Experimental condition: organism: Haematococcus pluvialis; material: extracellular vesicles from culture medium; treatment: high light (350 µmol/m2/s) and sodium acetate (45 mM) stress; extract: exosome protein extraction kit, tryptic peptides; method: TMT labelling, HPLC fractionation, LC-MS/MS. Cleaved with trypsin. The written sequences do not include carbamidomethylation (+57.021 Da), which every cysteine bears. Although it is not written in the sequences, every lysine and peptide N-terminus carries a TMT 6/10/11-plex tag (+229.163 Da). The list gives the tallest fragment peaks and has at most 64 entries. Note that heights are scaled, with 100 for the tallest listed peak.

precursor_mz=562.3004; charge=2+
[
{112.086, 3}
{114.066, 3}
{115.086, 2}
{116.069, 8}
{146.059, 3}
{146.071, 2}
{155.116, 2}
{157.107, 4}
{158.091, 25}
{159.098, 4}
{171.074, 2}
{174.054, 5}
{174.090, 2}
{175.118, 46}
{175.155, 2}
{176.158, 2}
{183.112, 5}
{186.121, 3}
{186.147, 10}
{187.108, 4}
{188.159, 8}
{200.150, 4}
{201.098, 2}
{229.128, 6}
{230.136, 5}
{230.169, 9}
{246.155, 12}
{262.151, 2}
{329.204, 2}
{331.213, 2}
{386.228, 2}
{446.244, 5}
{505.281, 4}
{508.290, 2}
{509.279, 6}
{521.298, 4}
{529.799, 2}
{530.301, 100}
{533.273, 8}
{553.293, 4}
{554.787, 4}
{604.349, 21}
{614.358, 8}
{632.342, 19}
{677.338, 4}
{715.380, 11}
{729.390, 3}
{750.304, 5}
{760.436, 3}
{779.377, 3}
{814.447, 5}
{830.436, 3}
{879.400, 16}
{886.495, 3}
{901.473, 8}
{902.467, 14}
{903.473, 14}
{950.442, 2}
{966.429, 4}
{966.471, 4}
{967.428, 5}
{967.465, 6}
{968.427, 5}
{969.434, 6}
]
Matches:
- TDSVM[Oxidation]VAR	0.99
Mods: oxidation on M5 | Calculated monoisotopic mass: 1122.5906 Da | Precursor mass error: -3.9 ppm | Explained intensity: 59% | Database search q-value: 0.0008 | Precursor neutral mass: 1122.586 Da | Order not fixed by the main ion series: none
Assignments: 112.086 imm R-NH3, 157.107 y1-H2O, 158.091 y1-NH3, 175.118 y1, 229.128 y2-NH3, 230.169 intact tag, 246.155 y2, 331.213 b1, 446.244 b2, 505.281 a3, 530.301 precursor-CH4SO 2+, 533.273 b3, 553.293 precursor-H2O 2+, 604.349 a4, 614.358 y6-CH4SO, 632.342 b4, 715.380 b5-CH4SO, 729.390 y7-CH4SO, 779.377 b5, 814.447 b6-CH4SO